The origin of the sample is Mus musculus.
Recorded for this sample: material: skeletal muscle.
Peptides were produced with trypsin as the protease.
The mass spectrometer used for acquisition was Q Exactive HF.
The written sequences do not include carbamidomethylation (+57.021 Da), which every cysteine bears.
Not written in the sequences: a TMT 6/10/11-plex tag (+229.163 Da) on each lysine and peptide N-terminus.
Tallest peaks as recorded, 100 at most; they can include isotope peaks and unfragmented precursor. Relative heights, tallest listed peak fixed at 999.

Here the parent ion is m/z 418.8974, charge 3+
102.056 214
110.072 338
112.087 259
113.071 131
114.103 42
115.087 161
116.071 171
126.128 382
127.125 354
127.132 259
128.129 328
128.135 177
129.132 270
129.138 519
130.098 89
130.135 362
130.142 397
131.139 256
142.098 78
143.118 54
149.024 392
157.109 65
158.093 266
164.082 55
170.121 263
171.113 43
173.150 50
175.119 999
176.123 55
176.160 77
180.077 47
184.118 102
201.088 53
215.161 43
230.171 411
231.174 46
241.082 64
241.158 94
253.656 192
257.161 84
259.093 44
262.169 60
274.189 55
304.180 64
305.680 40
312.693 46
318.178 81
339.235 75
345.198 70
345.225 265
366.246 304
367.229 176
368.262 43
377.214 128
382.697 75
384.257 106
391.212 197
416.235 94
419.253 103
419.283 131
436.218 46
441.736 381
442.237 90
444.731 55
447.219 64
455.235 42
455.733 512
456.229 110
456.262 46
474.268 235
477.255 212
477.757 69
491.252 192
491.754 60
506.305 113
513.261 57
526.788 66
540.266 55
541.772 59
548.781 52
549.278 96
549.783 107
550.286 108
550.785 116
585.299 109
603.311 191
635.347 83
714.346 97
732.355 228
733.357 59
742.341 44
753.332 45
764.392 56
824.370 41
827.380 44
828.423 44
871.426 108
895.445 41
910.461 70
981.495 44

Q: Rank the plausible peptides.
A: HREEEAVR, confident, 99%

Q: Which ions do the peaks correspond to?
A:
175.119 y1
274.189 y2
345.225 y3
474.268 y4
603.311 y5
732.355 y6
444.731 y7++
367.229 b1
184.118 b1++
262.169 b2++
391.212 b4++
910.461 b5
455.733 b5++
981.495 b6
491.252 b6++
157.109 y1-H2O
158.093 y1-NH3
257.161 y2-NH3
456.262 y4-H2O
585.299 y5-H2O
714.346 y6-H2O
871.426 y7-NH3
436.218 y7-NH3++
506.305 b2-NH3
253.656 b2-NH3++
635.347 b3-NH3
318.178 b3-NH3++
764.392 b4-NH3
382.697 b4-NH3++
447.219 b5-NH3++
339.235 a1
143.118 int AV-CO
171.113 int AV
201.088 int EA
241.082 int EE-H2O
259.093 int EE
102.056 immonium E
110.072 immonium H
112.087 immonium R-NH3
230.171 cleaved tag
126.128 reporter ion
127.125 reporter ion
127.132 reporter ion
128.129 reporter ion
128.135 reporter ion
129.132 reporter ion
129.138 reporter ion
130.135 reporter ion
130.142 reporter ion
131.139 reporter ion
176.123 y1 13C
231.174 cleaved tag 13C
491.754 b6++ 13C
733.357 y6 13C

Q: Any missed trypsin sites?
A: Yes: after R2 (1 in all).

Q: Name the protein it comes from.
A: Interferon-induced very large GTPase 1 (Gvin1, Q80SU7), residues 121 to 128.